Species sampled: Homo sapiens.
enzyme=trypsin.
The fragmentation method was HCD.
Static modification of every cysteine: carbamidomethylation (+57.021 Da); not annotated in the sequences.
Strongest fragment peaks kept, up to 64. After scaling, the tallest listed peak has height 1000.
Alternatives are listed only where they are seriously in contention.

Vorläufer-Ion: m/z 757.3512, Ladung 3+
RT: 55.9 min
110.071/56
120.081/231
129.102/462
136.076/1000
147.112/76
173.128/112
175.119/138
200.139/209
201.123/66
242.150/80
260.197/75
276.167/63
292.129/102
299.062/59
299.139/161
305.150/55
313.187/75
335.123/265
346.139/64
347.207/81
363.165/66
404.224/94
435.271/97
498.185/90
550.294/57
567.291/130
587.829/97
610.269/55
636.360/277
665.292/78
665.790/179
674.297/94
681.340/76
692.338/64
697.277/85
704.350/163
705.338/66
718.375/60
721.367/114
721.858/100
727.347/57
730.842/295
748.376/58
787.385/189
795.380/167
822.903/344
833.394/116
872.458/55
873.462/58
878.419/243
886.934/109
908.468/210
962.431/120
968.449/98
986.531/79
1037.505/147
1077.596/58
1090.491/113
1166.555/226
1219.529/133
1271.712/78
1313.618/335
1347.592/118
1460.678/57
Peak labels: y1 = 175.119; y2 = 276.167; y3 = 404.224; y4 = 567.291; y5 = 704.350; y6 = 833.394; y7 = 962.431; y8 = 1090.491; y9 = 1219.529; y9++ = 610.269; y10 = 1347.592; y10++ = 674.297; y11 = 1460.678; y11++ = 730.842; y12++ = 787.385; y13++ = 822.903; y14++ = 886.934; y15++ = 968.449; b2 = 335.123; b3 = 498.185; b5 = 697.277; y10-H2O++ = 665.292; y10-NH3++ = 665.790; y14-NH3++ = 878.419; int. LQ = 242.150; int. YQ = 292.129; int. QAL = 313.187; int. YQA = 363.165; H immonium = 110.071; Y immonium = 136.076
Likeliest peptide: (ac)-EYYQALLQEQEEHYQTR - very strong, 99%
Elemental formula: C100H144N26O35
Monoisotopic mass: 2269.0287 Da
Cleavages seen: 15 of 16